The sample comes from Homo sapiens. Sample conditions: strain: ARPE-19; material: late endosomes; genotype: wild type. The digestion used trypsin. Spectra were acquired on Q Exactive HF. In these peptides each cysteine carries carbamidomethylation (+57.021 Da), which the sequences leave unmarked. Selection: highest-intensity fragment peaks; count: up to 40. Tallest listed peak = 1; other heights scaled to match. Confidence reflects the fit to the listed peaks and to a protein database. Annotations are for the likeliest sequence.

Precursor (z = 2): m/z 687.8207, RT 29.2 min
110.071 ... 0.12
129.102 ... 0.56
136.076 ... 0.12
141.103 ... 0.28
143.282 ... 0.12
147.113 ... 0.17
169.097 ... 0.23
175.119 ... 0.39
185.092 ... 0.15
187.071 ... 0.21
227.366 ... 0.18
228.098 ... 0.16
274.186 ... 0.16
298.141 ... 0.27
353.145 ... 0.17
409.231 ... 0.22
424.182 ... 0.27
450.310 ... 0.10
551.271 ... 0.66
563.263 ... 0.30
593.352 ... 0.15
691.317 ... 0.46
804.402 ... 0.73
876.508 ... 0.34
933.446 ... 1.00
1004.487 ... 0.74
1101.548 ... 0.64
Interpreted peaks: y1 at 175.119 | y2 at 274.186 | y4 at 563.263 | y5 at 691.317 | y6 at 804.402 | y7 at 933.446 | y8 at 1004.487 | y9 at 1101.548 | y9^2 at 551.271 | b2 at 187.071 | b4-H2O at 353.145 | b5-H2O at 424.182 | PA-CO internal at 141.103 | PA internal at 169.097 | SP internal at 185.092 | PAE internal at 298.141
Best hit: EGSPAELQCEVR 0.99
Mods: only the fixed ones | Molecular formula: C55H91N17O22S | Monoisotopic mass: 1373.6245 Da | Matched intensity: 75% | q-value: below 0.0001 | Residues the ladder does not order: E1-G2, C9-E10